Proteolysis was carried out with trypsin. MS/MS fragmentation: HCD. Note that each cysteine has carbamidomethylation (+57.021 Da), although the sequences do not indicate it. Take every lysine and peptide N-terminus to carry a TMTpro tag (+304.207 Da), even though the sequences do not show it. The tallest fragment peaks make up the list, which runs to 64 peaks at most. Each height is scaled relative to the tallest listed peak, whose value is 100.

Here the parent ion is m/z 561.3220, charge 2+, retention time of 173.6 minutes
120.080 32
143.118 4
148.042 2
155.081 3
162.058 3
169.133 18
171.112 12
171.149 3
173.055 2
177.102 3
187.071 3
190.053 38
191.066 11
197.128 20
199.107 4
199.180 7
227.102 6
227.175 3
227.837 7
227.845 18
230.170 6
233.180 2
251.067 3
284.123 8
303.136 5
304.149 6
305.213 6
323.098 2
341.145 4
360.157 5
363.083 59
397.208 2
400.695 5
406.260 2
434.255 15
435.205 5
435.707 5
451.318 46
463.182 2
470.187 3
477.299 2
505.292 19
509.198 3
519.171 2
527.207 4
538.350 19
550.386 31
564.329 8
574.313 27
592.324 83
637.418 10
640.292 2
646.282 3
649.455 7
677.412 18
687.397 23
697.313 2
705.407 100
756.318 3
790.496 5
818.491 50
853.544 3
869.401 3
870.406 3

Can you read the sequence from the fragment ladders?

Precursor (2+) at m/z 561.3220: neutral mass 1120.629 Da.

b ions, from the N-terminus, starting at a proton (1.007):
b1 434.255: +433.248 = E with the terminal +304.21
b2 505.292: +71.037 = A
b3 592.324: +87.032 = S
b4 705.407: +113.083 = L/I
b5 818.491: +113.084 = L/I
From: last b ion; to: whole peptide (MH+ - H2O); difference: 285.14 = possibly E + R, or V + W

From these steps alone: EASLL[gap 285.14]. L = Leu or Ile.

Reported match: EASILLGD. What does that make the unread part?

LGD weighs 285.132, for the gap of 285.14.
Peptide mass: 1120.630 Da (calculated).

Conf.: 99%
Peak labels: LG-CO internal (143.118) | LG internal (171.112) | y2-H2O (173.055) | y2 (191.066) | IL-CO internal (199.180) | IL internal (227.175) | y3 (304.149) | intact tag (305.213) | a1 (406.260) | b1 (434.255) | a2 (477.299) | b2 (505.292) | a3 (564.329) | b3-H2O (574.313) | b3 (592.324) | a4 (677.412) | b4-H2O (687.397) | b4 (705.407) | a5 (790.496) | b5 (818.491)